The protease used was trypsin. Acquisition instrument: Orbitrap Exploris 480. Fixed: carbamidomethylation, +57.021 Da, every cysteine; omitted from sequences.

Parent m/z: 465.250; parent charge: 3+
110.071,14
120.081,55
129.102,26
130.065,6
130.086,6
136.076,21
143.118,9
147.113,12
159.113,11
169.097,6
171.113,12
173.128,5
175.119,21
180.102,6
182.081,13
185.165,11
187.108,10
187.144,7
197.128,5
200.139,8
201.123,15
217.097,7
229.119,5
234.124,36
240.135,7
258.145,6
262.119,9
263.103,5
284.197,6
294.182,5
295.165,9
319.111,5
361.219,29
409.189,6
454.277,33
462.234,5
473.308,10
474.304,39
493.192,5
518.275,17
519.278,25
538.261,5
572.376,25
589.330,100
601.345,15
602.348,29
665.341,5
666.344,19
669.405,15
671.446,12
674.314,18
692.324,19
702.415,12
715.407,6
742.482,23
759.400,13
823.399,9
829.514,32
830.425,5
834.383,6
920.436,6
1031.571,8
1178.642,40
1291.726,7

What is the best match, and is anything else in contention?
AKFDETIDLSVR
Est. probability: 0.99

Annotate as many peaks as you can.
120.081 -> imm. F | 175.119 -> y1 | 200.139 -> b2 | 295.165 -> y5++ | 361.219 -> y3 | 462.234 -> b4 | 474.304 -> y4 | 493.192 -> int(FDET) | 589.330 -> y5 | 674.314 -> b6-H2O | 692.324 -> b6 | 702.415 -> y6 | 920.436 -> b8

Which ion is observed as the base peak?
That peak, m/z 589.330, is y5: the last 5 residues (DLSVR), charge 1+.

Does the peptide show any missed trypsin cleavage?
1, on the C-terminal side of K2.

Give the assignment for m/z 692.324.
The peak at m/z 692.324 belongs to b6, i.e. the first 6 residues (AKFDET), charge 1+.